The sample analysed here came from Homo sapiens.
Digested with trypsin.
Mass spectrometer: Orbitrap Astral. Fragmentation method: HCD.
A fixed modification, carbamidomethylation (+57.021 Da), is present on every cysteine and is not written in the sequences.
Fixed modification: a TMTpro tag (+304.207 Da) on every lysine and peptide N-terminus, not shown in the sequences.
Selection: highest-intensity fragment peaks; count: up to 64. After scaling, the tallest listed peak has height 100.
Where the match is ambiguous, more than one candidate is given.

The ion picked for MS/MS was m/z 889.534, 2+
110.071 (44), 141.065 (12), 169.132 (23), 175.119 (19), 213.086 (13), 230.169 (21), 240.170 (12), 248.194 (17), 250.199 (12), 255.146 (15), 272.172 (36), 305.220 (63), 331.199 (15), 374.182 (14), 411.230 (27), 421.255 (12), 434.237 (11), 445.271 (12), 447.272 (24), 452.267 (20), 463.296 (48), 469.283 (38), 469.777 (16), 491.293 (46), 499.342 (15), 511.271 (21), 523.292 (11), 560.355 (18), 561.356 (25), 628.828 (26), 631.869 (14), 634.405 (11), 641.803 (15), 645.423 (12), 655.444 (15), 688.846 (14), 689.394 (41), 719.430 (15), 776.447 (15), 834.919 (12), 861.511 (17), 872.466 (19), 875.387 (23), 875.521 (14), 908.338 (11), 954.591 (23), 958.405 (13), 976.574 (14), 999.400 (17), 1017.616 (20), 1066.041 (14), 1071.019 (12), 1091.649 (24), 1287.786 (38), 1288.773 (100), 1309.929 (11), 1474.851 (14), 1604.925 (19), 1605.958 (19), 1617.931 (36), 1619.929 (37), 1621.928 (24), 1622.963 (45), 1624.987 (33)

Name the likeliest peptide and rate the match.
WPVHLLETLLPR
Assignment confidence: firm

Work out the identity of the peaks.
110.071 imm(H) | 175.119 y1+ | 255.146 y2-NH3+ | 272.172 y2+ | 421.255 y7++ | 447.272 internal-PVHL | 463.296 a1+ | 469.283 y8-NH3++ | 491.293 b1+ | 560.355 a2+ | 631.869 b8-H2O++ | 689.394 internal-PVHLLE | 954.591 y8+ | 1091.649 y9+ | 1287.786 y11+